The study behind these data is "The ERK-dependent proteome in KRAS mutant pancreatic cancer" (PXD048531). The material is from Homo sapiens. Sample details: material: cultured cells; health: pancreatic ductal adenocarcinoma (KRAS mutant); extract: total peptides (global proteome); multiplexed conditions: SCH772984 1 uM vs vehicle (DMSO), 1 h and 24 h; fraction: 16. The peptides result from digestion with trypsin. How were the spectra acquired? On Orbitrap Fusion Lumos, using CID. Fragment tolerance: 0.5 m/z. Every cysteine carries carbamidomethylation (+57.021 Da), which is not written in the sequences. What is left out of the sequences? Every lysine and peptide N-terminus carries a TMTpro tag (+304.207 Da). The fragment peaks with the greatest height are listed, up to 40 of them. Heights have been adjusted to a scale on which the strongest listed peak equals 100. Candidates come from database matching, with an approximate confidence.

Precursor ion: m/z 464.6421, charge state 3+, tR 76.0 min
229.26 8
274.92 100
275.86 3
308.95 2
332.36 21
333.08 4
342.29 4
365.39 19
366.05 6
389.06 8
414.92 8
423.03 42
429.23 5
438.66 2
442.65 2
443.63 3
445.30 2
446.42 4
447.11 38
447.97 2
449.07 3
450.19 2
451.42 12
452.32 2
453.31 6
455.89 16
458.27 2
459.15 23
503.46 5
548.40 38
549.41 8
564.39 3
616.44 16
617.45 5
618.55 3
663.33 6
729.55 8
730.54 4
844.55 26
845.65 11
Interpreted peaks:
451.42: y1
548.40: y2
274.92: y2++
663.33: y3
332.36: y3++
503.46: b2
616.44: b3
729.55: b4
365.39: b4++
844.55: b5
423.03: b5++
452.32: y1 iso1
549.41: y2 iso1
617.45: b3 iso1
730.54: b4 iso1
845.65: b5 iso1
Proposed peptide: VVILDPK - 0.55 or VVLLDPK - 0.40
Observed mass: 1390.904 Da